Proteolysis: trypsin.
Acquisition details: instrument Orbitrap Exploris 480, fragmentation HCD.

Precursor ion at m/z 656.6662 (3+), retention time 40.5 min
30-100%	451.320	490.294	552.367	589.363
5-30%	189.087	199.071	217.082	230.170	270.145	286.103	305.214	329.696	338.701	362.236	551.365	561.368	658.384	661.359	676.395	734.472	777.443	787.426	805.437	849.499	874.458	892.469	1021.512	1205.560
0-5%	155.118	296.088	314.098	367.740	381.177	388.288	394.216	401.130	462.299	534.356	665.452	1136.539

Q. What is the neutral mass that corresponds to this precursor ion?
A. (m/z − 1.00728) × 3 = 1966.977 Da.

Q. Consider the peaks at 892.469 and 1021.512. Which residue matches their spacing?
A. A residue mass of 129.043, that of glutamate (E), matches the observed gap of 129.043.

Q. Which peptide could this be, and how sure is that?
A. {"(+304.21)-GQVSESEDS(+79.97)ITK(+304.21)": "very high"}

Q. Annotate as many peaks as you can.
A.
y1	451.320
y2	552.367
y3	665.452
b1	362.236
b2	490.294
b3	589.363
b4	676.395
b5	805.437
b6	892.469
b7	1021.512
b8	1136.539
y2-18	534.356
y4-98	734.472
y4-98^2	367.740
y5-98	849.499
b4-18	658.384
b5-18	787.426
b6-18	874.458
b9-98	1205.560
a2	462.299
a3	561.368
a5	777.443
int. SE-28	189.087
int. SE-18	199.071
int. SE	217.082
cleaved tag	305.214

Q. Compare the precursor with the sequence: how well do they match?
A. The deviation from the calculated m/z of 656.6655 is +1.1 ppm.

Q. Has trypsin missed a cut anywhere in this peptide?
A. The peptide contains none.